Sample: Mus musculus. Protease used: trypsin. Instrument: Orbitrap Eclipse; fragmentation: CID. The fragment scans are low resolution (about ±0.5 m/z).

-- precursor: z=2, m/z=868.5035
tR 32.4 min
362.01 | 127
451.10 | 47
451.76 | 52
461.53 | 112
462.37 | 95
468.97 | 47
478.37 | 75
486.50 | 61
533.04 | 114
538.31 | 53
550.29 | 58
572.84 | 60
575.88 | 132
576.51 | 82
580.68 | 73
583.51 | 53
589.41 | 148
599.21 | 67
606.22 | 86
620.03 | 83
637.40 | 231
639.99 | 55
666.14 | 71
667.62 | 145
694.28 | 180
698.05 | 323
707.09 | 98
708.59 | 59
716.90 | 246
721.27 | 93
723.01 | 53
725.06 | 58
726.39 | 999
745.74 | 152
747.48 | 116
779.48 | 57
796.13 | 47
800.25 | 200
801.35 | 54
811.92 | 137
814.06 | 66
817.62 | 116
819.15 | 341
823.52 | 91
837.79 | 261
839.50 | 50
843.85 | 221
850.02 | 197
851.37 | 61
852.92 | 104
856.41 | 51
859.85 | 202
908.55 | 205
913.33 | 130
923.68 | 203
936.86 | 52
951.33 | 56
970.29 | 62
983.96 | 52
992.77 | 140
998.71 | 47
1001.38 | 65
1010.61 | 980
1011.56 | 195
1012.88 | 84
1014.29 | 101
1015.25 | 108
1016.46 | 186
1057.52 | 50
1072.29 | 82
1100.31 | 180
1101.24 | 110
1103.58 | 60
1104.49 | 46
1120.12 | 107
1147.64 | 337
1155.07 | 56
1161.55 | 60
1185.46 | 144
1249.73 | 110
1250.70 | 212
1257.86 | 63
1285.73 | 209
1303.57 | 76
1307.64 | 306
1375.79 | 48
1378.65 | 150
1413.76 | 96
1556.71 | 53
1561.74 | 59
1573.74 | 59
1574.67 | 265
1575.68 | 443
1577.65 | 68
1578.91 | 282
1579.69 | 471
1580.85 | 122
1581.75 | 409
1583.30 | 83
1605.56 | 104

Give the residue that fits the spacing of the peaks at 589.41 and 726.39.
The peaks are 136.98 apart, matching histidine (H) with residue mass 137.06.

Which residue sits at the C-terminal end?
The residue is lysine (K).

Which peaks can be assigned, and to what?
637.40 y3 +GEK(+304.21) | 1010.61 y6 +PLY | 1147.64 y7 +H | 589.41 b3 +(+304.21)-GVQ | 726.39 b4 +H | 823.52 b5 +P | 1285.73 b9 | 908.55 a6 | 1011.56 y6 13C

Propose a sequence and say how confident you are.
1. (+304.21)-GVQHPLYGEK(+304.21) (confidence 0.99)

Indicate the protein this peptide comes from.
Solute carrier organic anion transporter family member 1A1 (Slco1a1, Q9QXZ6), residues 424 to 433.

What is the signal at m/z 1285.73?
The identity of the m/z 1285.73 peak is b9: the first 9 residues (GVQHPLYGE), charge 1+.

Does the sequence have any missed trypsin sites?
Missed cleavages: none.

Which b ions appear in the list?
b3, b4, b5 and b9.